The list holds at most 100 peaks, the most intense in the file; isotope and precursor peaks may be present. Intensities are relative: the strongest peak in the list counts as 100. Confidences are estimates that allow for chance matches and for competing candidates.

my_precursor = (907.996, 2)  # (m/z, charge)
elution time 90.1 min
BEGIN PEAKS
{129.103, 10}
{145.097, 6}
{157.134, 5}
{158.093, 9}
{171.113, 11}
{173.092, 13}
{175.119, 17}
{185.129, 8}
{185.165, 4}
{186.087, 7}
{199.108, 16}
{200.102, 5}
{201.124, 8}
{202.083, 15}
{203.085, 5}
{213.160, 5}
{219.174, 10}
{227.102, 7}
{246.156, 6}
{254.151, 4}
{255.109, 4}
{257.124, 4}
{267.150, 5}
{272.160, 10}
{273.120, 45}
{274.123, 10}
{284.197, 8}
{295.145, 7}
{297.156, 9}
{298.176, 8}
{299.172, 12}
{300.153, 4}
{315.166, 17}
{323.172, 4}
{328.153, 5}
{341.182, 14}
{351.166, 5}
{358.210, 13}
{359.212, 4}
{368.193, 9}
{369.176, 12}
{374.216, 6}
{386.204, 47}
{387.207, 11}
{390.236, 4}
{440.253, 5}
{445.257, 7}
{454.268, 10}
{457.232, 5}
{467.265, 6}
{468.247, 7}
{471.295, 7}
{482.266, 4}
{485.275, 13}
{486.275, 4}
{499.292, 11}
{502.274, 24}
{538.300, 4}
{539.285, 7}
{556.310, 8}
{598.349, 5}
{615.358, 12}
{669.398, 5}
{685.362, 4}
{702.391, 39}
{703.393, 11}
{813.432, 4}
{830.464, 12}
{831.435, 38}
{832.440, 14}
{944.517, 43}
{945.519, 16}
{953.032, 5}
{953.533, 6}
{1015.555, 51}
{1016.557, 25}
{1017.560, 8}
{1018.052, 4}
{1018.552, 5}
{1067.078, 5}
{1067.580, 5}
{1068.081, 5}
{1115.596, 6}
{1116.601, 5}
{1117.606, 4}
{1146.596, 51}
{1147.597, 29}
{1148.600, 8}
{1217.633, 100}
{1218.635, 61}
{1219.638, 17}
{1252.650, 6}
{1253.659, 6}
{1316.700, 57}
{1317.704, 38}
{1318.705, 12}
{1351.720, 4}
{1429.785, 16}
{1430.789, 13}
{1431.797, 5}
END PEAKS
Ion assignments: 1217.633 = y12; 1218.635 = y12 13C; 1316.700 = y13; 1146.596 = y11; 1015.555 = y10; 386.204 = b4; 273.120 = int. SNA; 944.517 = y9; 702.391 = y7; 831.435 = y8; 1317.704 = y13 13C; 1147.597 = y11 13C; 1016.557 = y10 13C; 502.274 = y5; 315.166 = b3; 1219.638 = y12 13C2; 175.119 = y1; 945.519 = y9 13C; 1429.785 = y14; 202.083 = int. SN; 832.440 = y8 13C; 1430.789 = y14 13C; 358.210 = a4; 1318.705 = y13 13C2; 615.358 = y6; 299.172 = int. NAL; 369.176 = b4-NH3; 171.113 = int. VA; 703.393 = y7 13C; 387.207 = int. AMAI; 499.292 = b5; 274.123 = int. AMA; 368.193 = b4-H2O; 158.093 = y1-NH3; 297.156 = b3-H2O; 185.129 = int. AL; 284.197 = int. ALV; 1017.560 = y10 13C2; 1148.600 = y11 13C2; 201.124 = b2; 471.295 = a5; 445.257 = y4; 186.087 = int. NA; 374.216 = y3; 246.156 = y2; 157.134 = int. AL-CO; 203.085 = int. AM; 213.160 = int. LV; 669.398 = b7; 200.102 = int. AQ; 1431.797 = y14 13C2; 185.165 = int. LV-CO; 255.109 = int. SNA-H2O; 482.266 = b5-NH3; 359.212 = a4 13C; 685.362 = y7-NH3; 257.124 = int. GAQ
Putative peptide: ISNALVAMAIESLGAQAR, probability 0.99
PTMs: none
Elemental formula: C77H135N23O25S
Share of listed intensity explained: 78%
Observed mass: 1813.977 Da

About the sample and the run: The sample was sourced from Mycolicibacterium smegmatis MC2 155. Sample details: strain: MC2155; treatment: anti-FLAG co-immunoprecipitation. Protease: trypsin. Mass spectrometer: Q Exactive.